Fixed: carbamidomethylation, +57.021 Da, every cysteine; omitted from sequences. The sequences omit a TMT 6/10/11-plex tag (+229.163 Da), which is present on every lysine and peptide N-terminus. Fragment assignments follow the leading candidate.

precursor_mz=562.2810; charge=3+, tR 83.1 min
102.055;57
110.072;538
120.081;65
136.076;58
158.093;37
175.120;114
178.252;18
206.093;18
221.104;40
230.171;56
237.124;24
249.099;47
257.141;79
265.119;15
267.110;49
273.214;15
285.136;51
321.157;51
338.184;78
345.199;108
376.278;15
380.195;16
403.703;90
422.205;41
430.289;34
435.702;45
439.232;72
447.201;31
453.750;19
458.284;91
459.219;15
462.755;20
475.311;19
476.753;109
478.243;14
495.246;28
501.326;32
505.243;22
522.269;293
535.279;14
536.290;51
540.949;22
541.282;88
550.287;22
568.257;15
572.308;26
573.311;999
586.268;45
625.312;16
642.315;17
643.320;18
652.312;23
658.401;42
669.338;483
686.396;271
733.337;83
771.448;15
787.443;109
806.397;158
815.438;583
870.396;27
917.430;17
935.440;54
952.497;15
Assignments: 175.120 [y1 +R], 338.184 [y2 +Y], 439.232 [y3 +T], 586.268 [y4 +M(+15.99)], 733.337 [y5 +F], 870.396 [y6 +H], 435.702 [y6^2], 345.199 [b1 +D], 458.284 [b2 +L], 573.311 [b3 +D], 686.396 [b4 +I], 815.438 [b5 +E], 952.497 [b6 +H], 476.753 [b6^2], 550.287 [b7^2 +F], 158.093 [y1-NH3], 321.157 [y2-NH3], 422.205 [y3-NH3], 522.269 [y4-CH4SO], 568.257 [y4-H2O], 669.338 [y5-CH4SO], 806.397 [y6-CH4SO], 403.703 [y6-CH4SO^2], 935.440 [y7-CH4SO], 541.282 [b7-H2O^2], 430.289 [a2], 658.401 [a4], 787.443 [a5], 540.949 [p-CH4SO^3], 237.124 [internal TY-CO], 249.099 [internal EH-H2O], 257.141 [internal HF-CO], 265.119 [internal TY], 267.110 [internal EH], 285.136 [internal HF], 380.195 [internal IEH], 102.055 [imm(E)], 110.072 [imm(H)], 120.081 [imm(F)], 136.076 [imm(Y)], 230.171 [intact tag]
Top hit: DLDIEHFM(+15.99)TYR (0.99)
Modified residues: oxidation on M8; Molecular formula: C72[13C]4H114N17[15N]O23S; Matched intensity: 91%; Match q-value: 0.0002; Protein's organism: Desulfitobacterium hafniense; Observed mass: 1683.821 Da

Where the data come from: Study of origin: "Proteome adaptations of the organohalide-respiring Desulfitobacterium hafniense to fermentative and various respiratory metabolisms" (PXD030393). The sample was obtained from Desulfitobacterium hafniense DCB-2. Protease used: trypsin. Spectra were recorded on Orbitrap Fusion Lumos using HCD fragmentation.